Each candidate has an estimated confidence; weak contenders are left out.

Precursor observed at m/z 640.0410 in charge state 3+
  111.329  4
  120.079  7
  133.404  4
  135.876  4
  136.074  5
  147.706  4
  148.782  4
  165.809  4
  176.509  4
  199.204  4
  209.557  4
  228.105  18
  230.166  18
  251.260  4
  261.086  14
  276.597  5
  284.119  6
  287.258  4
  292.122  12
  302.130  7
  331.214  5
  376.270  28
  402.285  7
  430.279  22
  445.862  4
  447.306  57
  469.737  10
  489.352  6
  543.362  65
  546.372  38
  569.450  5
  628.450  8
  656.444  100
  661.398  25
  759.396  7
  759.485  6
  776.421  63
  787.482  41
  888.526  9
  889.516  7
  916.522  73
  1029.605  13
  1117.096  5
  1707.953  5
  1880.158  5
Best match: (tmt)-TVLIMELIN(deam)N(deam)VAK(tmt) (firm, 99%)
PTMs: a TMT 6/10/11-plex tag on the N-terminus, deamidation on N9, deamidation on N10 and a TMT 6/10/11-plex tag on K13 | Monoisotopic mass: 1917.1262 Da | Bonds covered: 12 of 12 | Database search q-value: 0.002 | Observed mass: 1917.101 Da
Peaks accounted for:
ion	m/z
b4	656.444
b6	916.522
b3	543.362
y5	776.421
y2	447.306
b5	787.482
y3	546.372
y1	376.270
y4	661.398
b2	430.279
tag ion	230.166
internal ME	261.086
b7	1029.605
a6	888.526
a4	628.450
y5-NH3	759.396
a2	402.285
a5	759.485
b1	331.214

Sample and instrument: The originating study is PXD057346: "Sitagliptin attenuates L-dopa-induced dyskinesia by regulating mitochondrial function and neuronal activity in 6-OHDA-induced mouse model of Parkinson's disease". The sample originates from Mus musculus. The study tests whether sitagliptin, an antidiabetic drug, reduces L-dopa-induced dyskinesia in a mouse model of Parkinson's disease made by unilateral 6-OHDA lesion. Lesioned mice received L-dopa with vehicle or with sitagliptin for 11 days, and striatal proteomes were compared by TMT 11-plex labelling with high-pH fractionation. Sample conditions: run type: fraction series; material: striatum; mixed conditions: vehicle + L-dopa and sitagliptin + L-dopa; fraction: fraction 09. The digestion used trypsin. Data were collected with HCD fragmentation on Orbitrap Exploris 240.